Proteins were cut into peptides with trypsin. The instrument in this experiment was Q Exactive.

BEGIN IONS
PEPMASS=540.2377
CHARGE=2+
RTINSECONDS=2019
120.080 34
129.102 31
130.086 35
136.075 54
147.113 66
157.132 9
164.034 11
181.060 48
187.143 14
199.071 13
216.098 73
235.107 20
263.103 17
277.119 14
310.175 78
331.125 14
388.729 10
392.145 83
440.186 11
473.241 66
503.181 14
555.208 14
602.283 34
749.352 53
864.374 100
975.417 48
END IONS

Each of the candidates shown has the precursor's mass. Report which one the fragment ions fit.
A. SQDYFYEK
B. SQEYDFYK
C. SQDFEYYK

Candidate C: SQDFEYYK. Matching the b and y ions to the spectrum gives 5 for A, 4 for B and 8 for C.

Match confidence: 99%
Ions assigned:
ion	m/z
y6	864.37
int(DFE)	392.15
y2	310.18
b2	216.10
y3	473.24
y1	147.11
Imm-Y	136.08
y5	749.35
y7-NH3	975.42
y1-NH3	130.09
Imm-F	120.08
y4	602.28
y1-H2O	129.10
int(DF-CO)	235.11
int(DF)	263.10
int(FE)	277.12
b3	331.13
int(DFEY)	555.21
b2-NH3	199.07